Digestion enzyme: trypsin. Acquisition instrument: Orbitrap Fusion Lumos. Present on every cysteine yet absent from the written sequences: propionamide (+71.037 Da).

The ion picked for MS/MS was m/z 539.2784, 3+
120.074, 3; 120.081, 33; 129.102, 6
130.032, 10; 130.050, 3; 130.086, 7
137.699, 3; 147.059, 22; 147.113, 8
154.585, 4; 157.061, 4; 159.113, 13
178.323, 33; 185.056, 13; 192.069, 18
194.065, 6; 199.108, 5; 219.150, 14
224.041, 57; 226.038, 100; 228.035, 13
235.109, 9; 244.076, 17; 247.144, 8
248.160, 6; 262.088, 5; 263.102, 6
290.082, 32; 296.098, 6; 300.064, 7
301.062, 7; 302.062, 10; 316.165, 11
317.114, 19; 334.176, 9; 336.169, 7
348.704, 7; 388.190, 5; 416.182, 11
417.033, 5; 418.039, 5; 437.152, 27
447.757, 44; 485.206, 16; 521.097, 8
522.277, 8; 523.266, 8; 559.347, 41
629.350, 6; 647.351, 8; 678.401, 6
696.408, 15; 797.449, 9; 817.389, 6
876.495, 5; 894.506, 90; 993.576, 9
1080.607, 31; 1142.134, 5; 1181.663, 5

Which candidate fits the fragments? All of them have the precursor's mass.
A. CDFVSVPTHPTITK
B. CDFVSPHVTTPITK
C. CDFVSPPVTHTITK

Candidate A: CDFVSVPTHPTITK.

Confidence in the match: 0.99
What each peak is:
894.506 y8+
447.757 y8++
559.347 y5+
120.081 immonium F
290.082 b2+
1080.607 y10+
437.152 b3+
147.059 a1+
696.408 y6+
219.150 int. FV-CO
316.165 int. FVS-H2O
797.449 y7+
334.176 int. FVS
993.576 y9+
235.109 int. DF-CO
647.351 int. PTHPTI
247.144 int. FV
147.113 y1+
348.704 y6++
130.086 y1-NH3+
336.169 int. PTH
248.160 y2+
263.102 int. DF
129.102 y1-H2O+
678.401 y6-H2O+
262.088 a2+
199.108 int. PT
876.495 y8-H2O+